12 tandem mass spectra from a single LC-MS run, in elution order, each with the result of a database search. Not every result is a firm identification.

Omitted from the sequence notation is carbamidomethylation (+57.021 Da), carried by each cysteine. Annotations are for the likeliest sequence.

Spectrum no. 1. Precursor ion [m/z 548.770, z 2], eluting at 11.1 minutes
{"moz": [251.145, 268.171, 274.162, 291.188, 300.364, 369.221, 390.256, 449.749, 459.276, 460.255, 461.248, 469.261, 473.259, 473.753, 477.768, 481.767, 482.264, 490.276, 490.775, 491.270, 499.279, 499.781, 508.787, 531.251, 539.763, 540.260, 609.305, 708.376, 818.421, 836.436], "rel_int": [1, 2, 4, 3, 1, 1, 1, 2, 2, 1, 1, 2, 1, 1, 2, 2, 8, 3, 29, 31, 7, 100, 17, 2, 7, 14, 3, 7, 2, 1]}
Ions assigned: 268.171: y2+, 369.221: y3+, 291.188: b2+, 390.256: b3+, 251.145: y2-NH3+, 609.305: y6-H3PO4+, 708.376: y7-H3PO4+, 274.162: b2-NH3+, 459.276: b4-H3PO4+, 818.421: b8-H3PO4+, 499.781: precursor-H3PO4++, 539.763: precursor-H2O++, 540.260: precursor-NH3++
Proposed peptide: QR[Label:13C(6)]VS[Phospho]GNTSR[Label:13C(6)] (0.90)

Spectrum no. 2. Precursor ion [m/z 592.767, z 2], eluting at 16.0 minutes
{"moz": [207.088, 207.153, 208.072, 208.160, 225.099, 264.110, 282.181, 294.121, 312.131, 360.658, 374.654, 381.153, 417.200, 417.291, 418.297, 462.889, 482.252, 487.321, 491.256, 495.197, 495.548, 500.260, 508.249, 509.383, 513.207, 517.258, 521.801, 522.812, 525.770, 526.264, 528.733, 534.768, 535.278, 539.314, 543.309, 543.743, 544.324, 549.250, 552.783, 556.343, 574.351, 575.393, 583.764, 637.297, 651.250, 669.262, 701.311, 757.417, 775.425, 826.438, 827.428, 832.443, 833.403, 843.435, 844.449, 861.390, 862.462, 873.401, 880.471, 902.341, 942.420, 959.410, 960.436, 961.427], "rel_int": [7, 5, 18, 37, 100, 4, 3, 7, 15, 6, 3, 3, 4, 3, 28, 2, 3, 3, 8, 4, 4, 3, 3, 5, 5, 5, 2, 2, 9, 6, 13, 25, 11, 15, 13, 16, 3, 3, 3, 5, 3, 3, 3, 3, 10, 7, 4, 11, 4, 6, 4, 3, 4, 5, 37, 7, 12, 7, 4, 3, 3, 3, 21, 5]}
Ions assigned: 208.160: y2+, 418.297: y4+, 873.401: y8+, 960.436: y9+, 549.250: y10++, 225.099: b2+, 312.131: b3+, 513.207: b5+, 487.321: y5-H3PO4+, 574.351: y6-H3PO4+, 775.425: y8-H3PO4+, 862.462: y9-H3PO4+, 942.420: y9-H2O+, 500.260: y10-H3PO4++, 207.088: b2-H2O+, 294.121: b3-H2O+, 381.153: b4-H2O+, 495.197: b5-H2O+, 669.262: b7-H3PO4+, 583.764: precursor-H2O++
Proposed peptide: SHSSNSS[Phospho]PIGK[Label:2H(4)] (0.80) / SHSSNS[Phospho]SPIGK[Label:2H(4)] (0.20)
The site of the modification is ambiguous.

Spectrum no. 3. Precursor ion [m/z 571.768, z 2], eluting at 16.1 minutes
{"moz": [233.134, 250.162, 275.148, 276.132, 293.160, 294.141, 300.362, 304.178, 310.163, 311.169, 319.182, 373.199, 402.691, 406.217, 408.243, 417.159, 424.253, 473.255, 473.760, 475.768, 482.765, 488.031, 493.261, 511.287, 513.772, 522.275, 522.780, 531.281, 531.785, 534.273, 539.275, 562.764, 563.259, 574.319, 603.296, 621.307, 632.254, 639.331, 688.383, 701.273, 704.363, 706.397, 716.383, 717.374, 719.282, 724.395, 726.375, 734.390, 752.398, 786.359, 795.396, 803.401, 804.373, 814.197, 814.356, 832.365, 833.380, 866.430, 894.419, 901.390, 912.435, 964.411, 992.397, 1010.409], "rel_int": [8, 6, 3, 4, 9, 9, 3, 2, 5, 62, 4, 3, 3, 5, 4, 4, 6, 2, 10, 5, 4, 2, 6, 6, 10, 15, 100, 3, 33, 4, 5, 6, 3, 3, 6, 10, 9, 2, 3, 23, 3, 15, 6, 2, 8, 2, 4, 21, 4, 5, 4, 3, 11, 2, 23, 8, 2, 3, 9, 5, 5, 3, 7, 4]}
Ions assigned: 311.169: y2+, 424.253: y3+, 511.287: y4+, 726.375: y6+, 250.162: b2+, 417.159: b3+, 632.254: b5+, 719.282: b6+, 832.365: b7+, 992.397: b8+, 293.160: y2-H2O+, 294.141: y2-NH3+, 795.396: y7-H3PO4+, 233.134: b2-NH3+, 319.182: b3-H3PO4+, 406.217: b4-H3PO4+, 534.273: b5-H3PO4+, 621.307: b6-H3PO4+, 701.273: b6-H2O+, 734.390: b7-H3PO4+, 814.356: b7-H2O+, 894.419: b8-H3PO4+, 804.373: a7+, 522.780: precursor-H3PO4++, 562.764: precursor-H2O++, 563.259: precursor-NH3++
Proposed peptide: SR[Label:13C(6)]S[Phospho]SQSICK[Label:2H(4)] (0.98)

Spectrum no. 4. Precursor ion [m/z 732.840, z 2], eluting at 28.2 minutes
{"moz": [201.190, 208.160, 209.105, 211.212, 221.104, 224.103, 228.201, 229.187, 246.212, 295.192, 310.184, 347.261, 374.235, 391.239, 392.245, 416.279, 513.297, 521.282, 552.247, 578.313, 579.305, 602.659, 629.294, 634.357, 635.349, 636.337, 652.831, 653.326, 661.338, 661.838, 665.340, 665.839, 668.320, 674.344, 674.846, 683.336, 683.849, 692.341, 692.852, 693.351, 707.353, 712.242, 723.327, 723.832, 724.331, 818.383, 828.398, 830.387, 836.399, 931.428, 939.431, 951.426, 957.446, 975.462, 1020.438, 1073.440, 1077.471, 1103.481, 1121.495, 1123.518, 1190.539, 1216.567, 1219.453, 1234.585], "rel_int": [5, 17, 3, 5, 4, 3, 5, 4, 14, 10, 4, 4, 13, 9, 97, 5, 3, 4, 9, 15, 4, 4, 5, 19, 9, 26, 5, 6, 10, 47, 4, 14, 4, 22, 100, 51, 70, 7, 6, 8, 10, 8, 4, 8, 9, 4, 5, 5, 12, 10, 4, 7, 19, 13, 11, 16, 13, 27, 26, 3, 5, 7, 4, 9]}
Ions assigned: 208.160: y2+, 295.192: y3+, 392.245: y4+, 521.282: y5+, 578.313: y6+, 707.353: y7+, 836.399: y8+, 951.426: y9+, 246.212: b2+, 347.261: b3+, 629.294: b5+, 1073.440: b9+, 374.235: y4-H2O+, 818.383: y8-H2O+, 1020.438: y10-H3PO4+, 1121.495: y11-H3PO4+, 1234.585: y12-H3PO4+, 228.201: b2-H2O+, 229.187: b2-NH3+, 416.279: b4-H3PO4+, 975.462: b9-H3PO4+, 1216.567: b12-H3PO4+, 683.849: precursor-H3PO4++, 723.832: precursor-H2O++, 724.331: precursor-NH3++
Proposed peptide: K[Label:2H(4)]LTS[Phospho]DEEGEPSGK[Label:2H(4)] (0.98)

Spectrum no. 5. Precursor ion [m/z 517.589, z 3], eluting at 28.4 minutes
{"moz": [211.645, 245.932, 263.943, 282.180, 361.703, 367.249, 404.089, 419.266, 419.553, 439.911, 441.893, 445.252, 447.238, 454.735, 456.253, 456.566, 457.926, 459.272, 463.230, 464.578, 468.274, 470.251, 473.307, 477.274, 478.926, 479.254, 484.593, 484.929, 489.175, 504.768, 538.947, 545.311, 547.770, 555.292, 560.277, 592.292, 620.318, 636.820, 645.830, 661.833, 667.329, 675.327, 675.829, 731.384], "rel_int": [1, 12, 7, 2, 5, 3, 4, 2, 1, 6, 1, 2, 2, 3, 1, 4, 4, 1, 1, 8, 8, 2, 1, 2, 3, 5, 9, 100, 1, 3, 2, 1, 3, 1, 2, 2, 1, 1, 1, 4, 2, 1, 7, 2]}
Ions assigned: 445.252: y3+, 560.277: y4+, 361.703: y5++, 454.735: y7++, 547.770: y9++, 419.553: y10+++, 620.318: y10-NH3++, 545.311: b5-H3PO4+, 731.384: b7-H3PO4+, 504.768: b9-H3PO4++, 555.292: b10-H3PO4++, 636.820: b11-H3PO4++, 484.929: precursor-H3PO4+++
Proposed peptide: LT[Phospho]R[Label:13C(6)]GEADR[Label:13C(6)]DTYR[Label:13C(6)] (0.95)

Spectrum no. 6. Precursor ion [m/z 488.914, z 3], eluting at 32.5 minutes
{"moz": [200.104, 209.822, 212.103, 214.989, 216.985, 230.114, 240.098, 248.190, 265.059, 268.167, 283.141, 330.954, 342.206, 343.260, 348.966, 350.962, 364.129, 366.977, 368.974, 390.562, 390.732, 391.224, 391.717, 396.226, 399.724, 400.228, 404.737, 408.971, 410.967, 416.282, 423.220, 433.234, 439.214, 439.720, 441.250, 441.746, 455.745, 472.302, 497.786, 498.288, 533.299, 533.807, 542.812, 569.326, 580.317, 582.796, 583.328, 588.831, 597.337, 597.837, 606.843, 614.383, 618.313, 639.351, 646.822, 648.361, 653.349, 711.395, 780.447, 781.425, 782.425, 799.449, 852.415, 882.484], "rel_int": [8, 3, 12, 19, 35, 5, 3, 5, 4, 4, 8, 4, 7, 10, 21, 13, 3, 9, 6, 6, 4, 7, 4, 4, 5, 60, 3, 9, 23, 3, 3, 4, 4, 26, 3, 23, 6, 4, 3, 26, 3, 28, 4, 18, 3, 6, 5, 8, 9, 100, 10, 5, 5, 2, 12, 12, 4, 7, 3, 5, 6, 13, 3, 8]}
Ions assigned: 343.260: y2+, 472.302: y3+, 799.449: y6+, 400.228: y6++, 582.796: y9++, 618.313: y10++, 646.822: y11++, 230.114: b3+, 782.425: y6-NH3+, 391.224: y6-H2O++, 391.717: y6-NH3++, 882.484: y7-H3PO4+, 441.746: y7-H3PO4++, 498.288: y8-H3PO4++, 533.807: y9-H3PO4++, 569.326: y10-H3PO4++, 597.837: y11-H3PO4++, 648.361: y12-H3PO4++, 212.103: b3-H2O+, 283.141: b4-H2O+, 200.104: GAA internal
Proposed peptide: ATGAALT[Phospho]PTEER[Label:13C(6)]R[Label:13C(6)] (0.99)

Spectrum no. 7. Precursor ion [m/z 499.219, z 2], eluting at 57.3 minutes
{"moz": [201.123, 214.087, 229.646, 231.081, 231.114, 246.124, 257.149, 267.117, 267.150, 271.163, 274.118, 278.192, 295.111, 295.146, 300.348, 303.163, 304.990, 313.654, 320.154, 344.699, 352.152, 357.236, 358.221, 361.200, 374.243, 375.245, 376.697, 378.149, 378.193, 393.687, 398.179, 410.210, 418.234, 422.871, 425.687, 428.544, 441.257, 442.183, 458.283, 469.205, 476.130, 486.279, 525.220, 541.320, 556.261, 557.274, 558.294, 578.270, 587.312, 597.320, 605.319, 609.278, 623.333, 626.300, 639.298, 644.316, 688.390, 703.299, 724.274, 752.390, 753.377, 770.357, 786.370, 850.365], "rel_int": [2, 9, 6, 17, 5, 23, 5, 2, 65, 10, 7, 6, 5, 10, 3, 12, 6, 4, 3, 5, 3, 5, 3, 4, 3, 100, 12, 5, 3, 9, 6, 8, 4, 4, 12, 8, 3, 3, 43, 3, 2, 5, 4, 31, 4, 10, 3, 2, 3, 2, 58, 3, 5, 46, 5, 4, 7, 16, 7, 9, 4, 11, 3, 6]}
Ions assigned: 278.192: y2+, 375.245: y3+, 556.261: y4+, 703.299: y5+, 352.152: y5++, 850.365: y6+, 425.687: y6++, 295.146: b2+, 442.183: b3+, 357.236: y3-H2O+, 358.221: y3-NH3+, 458.283: y4-H3PO4+, 229.646: y4-H3PO4++, 605.319: y5-H3PO4+, 639.298: y5-CH4SO+, 303.163: y5-H3PO4++, 320.154: y5-CH4SO++, 752.390: y6-H3PO4+, 786.370: y6-CH4SO+, 376.697: y6-H3PO4++, 393.687: y6-CH4SO++, 525.220: b4-H3PO4+, 267.150: a2+, 267.117: FM[Oxidation]-CO internal, 295.111: FM[Oxidation] internal, 476.130: FM[Oxidation]T[Phospho] internal
Proposed peptide: FFM[Oxidation]T[Phospho]PPR[Label:13C(6)] (0.99)

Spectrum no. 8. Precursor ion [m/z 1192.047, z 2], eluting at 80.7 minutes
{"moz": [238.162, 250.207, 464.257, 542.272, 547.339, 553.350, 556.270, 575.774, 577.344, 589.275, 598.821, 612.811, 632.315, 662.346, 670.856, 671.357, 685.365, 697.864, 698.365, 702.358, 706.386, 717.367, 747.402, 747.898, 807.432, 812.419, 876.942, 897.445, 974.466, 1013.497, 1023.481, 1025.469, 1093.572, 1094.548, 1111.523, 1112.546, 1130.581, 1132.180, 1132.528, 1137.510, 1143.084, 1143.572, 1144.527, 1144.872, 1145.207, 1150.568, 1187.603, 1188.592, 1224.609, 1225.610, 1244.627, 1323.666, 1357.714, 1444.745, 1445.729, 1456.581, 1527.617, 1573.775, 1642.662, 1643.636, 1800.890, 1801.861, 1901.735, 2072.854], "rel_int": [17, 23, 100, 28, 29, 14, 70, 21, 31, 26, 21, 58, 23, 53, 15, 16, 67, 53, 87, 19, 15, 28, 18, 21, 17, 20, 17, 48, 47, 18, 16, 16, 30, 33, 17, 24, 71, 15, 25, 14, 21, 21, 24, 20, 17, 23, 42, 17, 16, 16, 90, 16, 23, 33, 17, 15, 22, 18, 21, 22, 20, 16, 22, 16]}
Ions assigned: 238.162: y2+, 464.257: y4+, 577.344: y5+, 706.386: y6+, 807.432: y7+, 1130.581: y10+, 1187.603: y11+, 1244.627: y12+, 1357.714: y13+, 1444.745: y14+, 1573.775: y15+, 1800.890: y18-H3PO4+
Proposed peptide: LGADGAGS[Phospho]TESLGGPPETELPEGR[Label:13C(6)] (0.60) / LGADGAGST[Phospho]ESLGGPPETELPEGR[Label:13C(6)] (0.35)
The site of the modification is ambiguous.

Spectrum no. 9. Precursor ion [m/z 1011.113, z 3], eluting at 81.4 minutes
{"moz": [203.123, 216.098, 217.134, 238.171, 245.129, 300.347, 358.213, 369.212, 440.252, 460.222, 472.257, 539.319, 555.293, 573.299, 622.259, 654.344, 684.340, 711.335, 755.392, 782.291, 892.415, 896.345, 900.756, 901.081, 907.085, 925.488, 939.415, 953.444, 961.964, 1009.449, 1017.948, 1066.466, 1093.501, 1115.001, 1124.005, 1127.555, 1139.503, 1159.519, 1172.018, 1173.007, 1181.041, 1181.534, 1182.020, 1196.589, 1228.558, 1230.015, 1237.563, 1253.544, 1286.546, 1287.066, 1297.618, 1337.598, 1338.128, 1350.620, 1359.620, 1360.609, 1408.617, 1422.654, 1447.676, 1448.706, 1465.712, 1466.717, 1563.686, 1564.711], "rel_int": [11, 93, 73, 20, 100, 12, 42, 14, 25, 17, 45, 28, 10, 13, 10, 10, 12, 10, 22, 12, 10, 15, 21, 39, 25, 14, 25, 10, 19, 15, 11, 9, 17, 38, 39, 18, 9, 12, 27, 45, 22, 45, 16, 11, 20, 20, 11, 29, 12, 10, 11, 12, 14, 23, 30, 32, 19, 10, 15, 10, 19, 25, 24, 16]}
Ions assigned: 238.171: y2+, 369.212: y3+, 440.252: y4+, 539.319: y5+, 654.344: y6+, 755.392: y7+, 925.488: y9+, 1127.555: y11+, 1563.686: y15+, 1173.007: y22++, 1230.015: y23++, 1286.546: y24++, 1408.617: y26++, 939.415: y26+++, 216.098: b2+, 460.222: b4+, 573.299: b5+, 1196.589: y12-H3PO4+, 1297.618: y13-H3PO4+, 1465.712: y15-H3PO4+, 1017.948: y20-H3PO4++, 1124.005: y22-H3PO4++, 1181.041: y23-H3PO4++, 1237.563: y24-H3PO4++, 1359.620: y26-H3PO4++, 555.293: b5-H2O+, 358.213: PFI internal, 472.257: PFIN internal, 622.259: PDSQGH internal, 684.340: PFINPD internal, 1181.534: y23-H3PO4++ iso1, 1466.717: y15-H3PO4+ iso1
Proposed peptide: SQPFINPDSQGHCPATS[Phospho]DSGITDVAMSK[Label:2H(4)] (0.85) / SQPFINPDSQGHCPAT[Phospho]SDSGITDVAMSK[Label:2H(4)] (0.10)
The site of the modification is ambiguous.

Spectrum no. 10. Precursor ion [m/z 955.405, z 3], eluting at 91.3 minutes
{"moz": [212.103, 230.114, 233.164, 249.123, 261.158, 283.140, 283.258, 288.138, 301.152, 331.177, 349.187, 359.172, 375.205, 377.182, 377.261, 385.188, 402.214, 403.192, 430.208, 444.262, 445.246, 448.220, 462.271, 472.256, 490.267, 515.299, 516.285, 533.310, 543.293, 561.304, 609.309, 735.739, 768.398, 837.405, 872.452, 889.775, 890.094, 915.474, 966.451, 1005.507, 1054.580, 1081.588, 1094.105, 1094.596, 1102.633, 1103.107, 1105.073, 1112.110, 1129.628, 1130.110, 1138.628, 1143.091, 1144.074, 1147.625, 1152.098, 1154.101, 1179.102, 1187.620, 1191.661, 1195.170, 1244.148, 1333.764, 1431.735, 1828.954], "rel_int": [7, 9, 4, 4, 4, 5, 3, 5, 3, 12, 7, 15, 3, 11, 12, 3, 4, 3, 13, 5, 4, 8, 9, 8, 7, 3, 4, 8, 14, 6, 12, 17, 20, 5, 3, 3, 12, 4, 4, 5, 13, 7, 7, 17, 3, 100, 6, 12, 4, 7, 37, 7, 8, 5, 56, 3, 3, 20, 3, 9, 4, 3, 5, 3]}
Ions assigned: 283.258: y2+, 1191.661: y9+, 375.205: b3+, 609.309: b5+, 837.405: b7+, 966.451: b8+, 1431.735: y11-H2O+
Proposed peptide: R[Label:13C(6)]PDYAPMES[Phospho]S[Phospho]DEEDEEFQFIK[Label:2H(4)]K[Label:2H(4)] (0.65)

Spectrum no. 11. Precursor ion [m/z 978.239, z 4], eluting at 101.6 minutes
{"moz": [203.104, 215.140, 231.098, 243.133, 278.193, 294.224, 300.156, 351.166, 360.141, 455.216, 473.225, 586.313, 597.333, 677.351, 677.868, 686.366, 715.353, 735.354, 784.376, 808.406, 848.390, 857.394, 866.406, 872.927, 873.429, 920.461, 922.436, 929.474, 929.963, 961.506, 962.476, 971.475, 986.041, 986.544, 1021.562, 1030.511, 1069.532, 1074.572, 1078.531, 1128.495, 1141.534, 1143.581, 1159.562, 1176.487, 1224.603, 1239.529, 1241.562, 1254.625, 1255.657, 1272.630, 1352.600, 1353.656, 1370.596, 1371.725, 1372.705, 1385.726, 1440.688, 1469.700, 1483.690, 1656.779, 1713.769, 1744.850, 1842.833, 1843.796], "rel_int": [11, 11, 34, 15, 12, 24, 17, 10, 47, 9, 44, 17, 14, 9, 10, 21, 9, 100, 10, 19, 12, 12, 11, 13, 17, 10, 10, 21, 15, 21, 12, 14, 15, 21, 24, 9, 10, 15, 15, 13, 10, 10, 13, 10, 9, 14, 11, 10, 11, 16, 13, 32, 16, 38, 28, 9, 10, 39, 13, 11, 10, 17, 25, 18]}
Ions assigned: 294.224: y2+, 597.333: y5+, 1021.562: y9+, 1469.700: y13+, 735.354: y13++, 866.406: b8+, 1078.531: b20++, 1371.725: y13-H3PO4+, 686.366: y13-H3PO4++, 848.390: b8-H2O+, 473.225: b9-H2O++, 971.475: b18-H2O++, 1069.532: b20-H2O++, 300.156: TPT internal
Proposed peptide: ESTEASK[Label:2H(4)]EPS[Phospho]PTK[Label:2H(4)]TPTISPVITAPPSS[Phospho]PVLDTSDIR[Label:13C(6)] (0.15) / ESTEASK[Label:2H(4)]EPSPTK[Label:2H(4)]TPTIS[Phospho]PVITAPPSS[Phospho]PVLDTSDIR[Label:13C(6)] (0.15) / ESTEASK[Label:2H(4)]EPSPTK[Label:2H(4)]T[Phospho]PTISPVITAPPSS[Phospho]PVLDTSDIR[Label:13C(6)] (0.10)
The site of the modification is ambiguous.

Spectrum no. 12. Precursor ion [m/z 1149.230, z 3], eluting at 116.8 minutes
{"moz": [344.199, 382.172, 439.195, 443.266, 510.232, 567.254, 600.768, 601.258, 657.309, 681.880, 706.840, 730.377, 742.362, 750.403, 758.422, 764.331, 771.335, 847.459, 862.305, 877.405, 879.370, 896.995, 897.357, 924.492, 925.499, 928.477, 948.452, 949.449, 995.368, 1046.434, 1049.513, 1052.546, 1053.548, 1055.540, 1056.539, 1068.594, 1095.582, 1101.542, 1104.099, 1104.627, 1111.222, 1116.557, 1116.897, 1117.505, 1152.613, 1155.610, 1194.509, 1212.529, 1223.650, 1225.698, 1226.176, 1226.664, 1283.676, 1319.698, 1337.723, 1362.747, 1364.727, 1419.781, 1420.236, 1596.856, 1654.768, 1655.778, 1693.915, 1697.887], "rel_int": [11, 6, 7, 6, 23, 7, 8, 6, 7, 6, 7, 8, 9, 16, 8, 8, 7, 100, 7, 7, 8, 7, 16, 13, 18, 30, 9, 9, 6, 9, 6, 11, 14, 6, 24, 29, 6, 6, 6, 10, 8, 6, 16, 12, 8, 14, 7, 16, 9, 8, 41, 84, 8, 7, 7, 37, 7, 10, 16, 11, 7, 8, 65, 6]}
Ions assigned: 1095.582: y13+, 1362.747: y16+, 681.880: y16++, 750.403: y17++, 1596.856: y18+, 1693.915: y19+, 847.459: y19++, 896.995: y20++, 1068.594: y23++, 1104.099: y24++, 1226.176: y26++, 1283.676: y27++, 382.172: b5-H3PO4+, 439.195: b6-H3PO4+, 510.232: b7-H3PO4+, 567.254: b8-H3PO4+, 862.305: b11-H2O+, 897.357: b12-H3PO4+, 1212.529: b15-H3PO4+, 1654.768: b19-H3PO4+, 1116.557: precursor-H3PO4+++, 344.199: PVF internal, 443.266: PVFV internal, 1116.897: precursor-H3PO4+++ iso1, 1655.778: b19-H3PO4+ iso1
Proposed peptide: GS[Phospho]PTGGAGGSADPFAPVFVPPHPGISGGLGGALSGASR[Label:13C(6)] (0.75) / GSPT[Phospho]GGAGGSADPFAPVFVPPHPGISGGLGGALSGASR[Label:13C(6)] (0.10)
The site of the modification is ambiguous.

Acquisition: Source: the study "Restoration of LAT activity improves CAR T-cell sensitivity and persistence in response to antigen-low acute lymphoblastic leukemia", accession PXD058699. The sample derives from Homo sapiens. Experimental condition: strain: Jurkat (CD22BBz CAR clone) co-incubated with NALM6; material: cells; time: 15 min co-incubation; extract: phosphopeptides (TiO2 and Fe-NTA enrichment); fraction: high pH fraction 11. The proteins underwent trypsin digestion. How were the spectra acquired? On Q Exactive HF-X, using HCD.